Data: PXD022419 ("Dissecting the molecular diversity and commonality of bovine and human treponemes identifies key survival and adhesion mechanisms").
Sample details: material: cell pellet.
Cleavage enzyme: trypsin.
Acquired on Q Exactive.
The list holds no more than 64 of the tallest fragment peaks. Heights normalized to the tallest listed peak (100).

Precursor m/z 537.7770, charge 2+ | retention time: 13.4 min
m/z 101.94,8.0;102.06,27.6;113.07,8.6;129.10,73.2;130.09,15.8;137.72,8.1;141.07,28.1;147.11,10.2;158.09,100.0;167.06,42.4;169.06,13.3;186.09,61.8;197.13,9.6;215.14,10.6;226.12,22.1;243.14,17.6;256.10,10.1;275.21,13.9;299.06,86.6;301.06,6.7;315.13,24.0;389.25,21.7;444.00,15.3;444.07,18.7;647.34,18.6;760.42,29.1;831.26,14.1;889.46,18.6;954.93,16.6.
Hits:
  NAELEENKK (near certain, 99%)
Mods: none
Precursor mass error: +3.9 ppm
Bonds covered: 6 of 8
Measured neutral mass: 1073.539 Da
Order taken from the database: N1-A2
Fragment assignments:
m/z 101.94,8.0 = unassigned;102.06,27.6 = imm. E;113.07,8.6 = unassigned;129.10,73.2 = y1-H2O;130.09,15.8 = y1-NH3;137.72,8.1 = unassigned;141.07,28.1 = unassigned;147.11,10.2 = y1;158.09,100.0 = a2;167.06,42.4 = unassigned;169.06,13.3 = b2-NH3;186.09,61.8 = b2;197.13,9.6 = unassigned;215.14,10.6 = unassigned;226.12,22.1 = unassigned;243.14,17.6 = internal-NK;256.10,10.1 = unassigned;275.21,13.9 = y2;299.06,86.6 = unassigned;301.06,6.7 = unassigned;315.13,24.0 = b3;389.25,21.7 = y3;444.00,15.3 = unassigned;444.07,18.7 = unassigned;647.34,18.6 = y5;760.42,29.1 = y6;831.26,14.1 = unassigned;889.46,18.6 = y7;954.93,16.6 = unassigned.